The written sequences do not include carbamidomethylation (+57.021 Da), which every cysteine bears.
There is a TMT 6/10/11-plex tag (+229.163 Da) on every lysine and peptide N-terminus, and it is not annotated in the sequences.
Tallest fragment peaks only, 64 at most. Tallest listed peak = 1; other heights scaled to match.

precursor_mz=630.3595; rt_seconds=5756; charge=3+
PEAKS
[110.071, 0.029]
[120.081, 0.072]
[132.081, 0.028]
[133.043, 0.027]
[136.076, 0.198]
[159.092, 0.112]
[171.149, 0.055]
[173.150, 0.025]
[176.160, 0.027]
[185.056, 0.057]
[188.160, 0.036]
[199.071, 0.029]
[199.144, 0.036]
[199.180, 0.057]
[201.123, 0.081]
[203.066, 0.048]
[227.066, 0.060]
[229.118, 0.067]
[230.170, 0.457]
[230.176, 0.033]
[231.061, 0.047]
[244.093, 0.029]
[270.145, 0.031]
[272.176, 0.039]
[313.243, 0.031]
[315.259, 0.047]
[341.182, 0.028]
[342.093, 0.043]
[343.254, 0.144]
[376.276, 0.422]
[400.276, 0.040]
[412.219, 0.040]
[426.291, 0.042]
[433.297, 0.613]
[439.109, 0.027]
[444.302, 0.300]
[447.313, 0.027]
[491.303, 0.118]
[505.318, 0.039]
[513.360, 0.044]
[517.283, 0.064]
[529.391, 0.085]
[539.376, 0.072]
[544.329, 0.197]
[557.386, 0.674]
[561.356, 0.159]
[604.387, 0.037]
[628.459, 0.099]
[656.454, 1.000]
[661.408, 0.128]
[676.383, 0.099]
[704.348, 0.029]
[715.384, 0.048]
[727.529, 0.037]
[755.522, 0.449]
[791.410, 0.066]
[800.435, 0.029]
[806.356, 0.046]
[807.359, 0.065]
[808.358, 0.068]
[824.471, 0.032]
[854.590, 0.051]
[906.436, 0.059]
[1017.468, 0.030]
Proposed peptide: LTLVVVEDDDQGK
Certainty: 99%
Runners-up: nothing close
Matched intensity: 75%
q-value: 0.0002
Protein's organism: Homo sapiens
Observed mass: 1888.057 Da
Annotation: VV-CO internal 171.149; VV internal 199.144; VE-CO internal 201.123; DD-CO internal 203.066; VE internal 229.118; intact tag 230.170; DD internal 231.061; DQ internal 244.093; a1 315.259; b1 343.254; y1 376.276; b2-H2O 426.291; y2 433.297; b2 444.302; a3 529.391; b3-H2O 539.376; y3-NH3 544.329; b3 557.386; y3 561.356; a4 628.459; b4 656.454; y4 676.383; a5 727.529; b5 755.522; y5 791.410; b6 854.590; y6 906.436; y7-H2O 1017.468

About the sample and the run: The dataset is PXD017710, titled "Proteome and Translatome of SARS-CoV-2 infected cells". Material from Homo sapiens was analysed. Conditions of this sample: run type: fraction series; material: cells; fraction: 3. Proteins were digested with trypsin. Instrument and fragmentation method: Q Exactive HF, HCD.